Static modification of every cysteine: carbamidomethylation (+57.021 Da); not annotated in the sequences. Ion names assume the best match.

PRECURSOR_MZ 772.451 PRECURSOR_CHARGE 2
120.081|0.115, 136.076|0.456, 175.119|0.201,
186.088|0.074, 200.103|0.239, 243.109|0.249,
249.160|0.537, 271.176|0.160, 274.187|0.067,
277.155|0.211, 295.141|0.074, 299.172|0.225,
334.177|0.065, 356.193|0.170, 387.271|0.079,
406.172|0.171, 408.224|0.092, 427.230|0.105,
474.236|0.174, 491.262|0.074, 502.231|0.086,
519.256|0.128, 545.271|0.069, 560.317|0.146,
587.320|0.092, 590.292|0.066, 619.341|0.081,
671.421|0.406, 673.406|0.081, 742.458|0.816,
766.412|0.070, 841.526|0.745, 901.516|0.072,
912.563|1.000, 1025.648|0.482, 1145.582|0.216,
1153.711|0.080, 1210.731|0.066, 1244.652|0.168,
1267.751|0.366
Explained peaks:
| m/z | ion |
|---|---|
| 175.119 | y1 +R |
| 274.187 | y2 +V |
| 387.271 | y3 +I |
| 671.421 | y6 +GNI |
| 742.458 | y7 +A |
| 841.526 | y8 +V |
| 912.563 | y9 +A |
| 1025.648 | y10 +L |
| 1153.711 | y11 +Q |
| 1210.731 | y12 +G |
| 1267.751 | y13 +G |
| 277.155 | b2 +LY |
| 334.177 | b3 +G |
| 519.256 | b5 +GQ |
| 502.231 | b5-NH3 |
| 249.160 | a2 |
| 491.262 | a5 |
| 186.088 | int. GQ |
| 243.109 | int. GGQ |
| 356.193 | int. GGQL |
| 406.172 | int. YGGQ |
| 136.076 | immonium Y |
Top hit: LYGGQLAVAGNIIVR
How sure: 99%
Calculated mass: 1542.8882 Da
Explained intensity: 74%
Bond coverage: 11 of 14
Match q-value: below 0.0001
Organism: Paracoccus denitrificans
Observed mass: 1542.887 Da
Looks chimeric with: AGAVVDEDLLGQLSR/2 at m/z 771.91, with b3 200.103, b4 299.172, y5 560.317, y8 901.516, y10 1145.582, y11 1244.652

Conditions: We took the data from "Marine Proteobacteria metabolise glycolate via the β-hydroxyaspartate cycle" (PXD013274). Material from Paracoccus denitrificans PD1222 was analysed. Experimental condition: strain: PD1222; material: cells; time: mid-exponential phase; extract: SDS lysate, tryptic peptides (SP3). Proteins were digested with trypsin. The measurements were made on Q Exactive.